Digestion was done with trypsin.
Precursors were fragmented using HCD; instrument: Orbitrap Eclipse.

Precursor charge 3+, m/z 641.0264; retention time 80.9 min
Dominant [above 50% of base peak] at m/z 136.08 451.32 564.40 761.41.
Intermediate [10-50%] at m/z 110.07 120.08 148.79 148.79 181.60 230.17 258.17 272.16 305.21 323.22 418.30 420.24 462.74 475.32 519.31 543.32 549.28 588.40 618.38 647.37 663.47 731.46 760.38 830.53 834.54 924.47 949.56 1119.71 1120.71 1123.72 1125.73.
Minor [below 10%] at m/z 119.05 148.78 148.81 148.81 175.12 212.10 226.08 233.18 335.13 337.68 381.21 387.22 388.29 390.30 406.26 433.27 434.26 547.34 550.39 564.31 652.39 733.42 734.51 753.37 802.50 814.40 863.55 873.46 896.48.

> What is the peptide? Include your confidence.
[+304.2071]-DVQNYYGNVLK[+304.2071] (0.99)

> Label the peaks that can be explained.
imm. Y	136.08
whole tag	305.21
int(YGN)	335.13
b1	420.24
y1	451.32
b2	519.31
y2	564.40
b3	647.37
y3	663.47
a4	733.42
b4	761.41
y5	834.54
a5	896.48
b5	924.47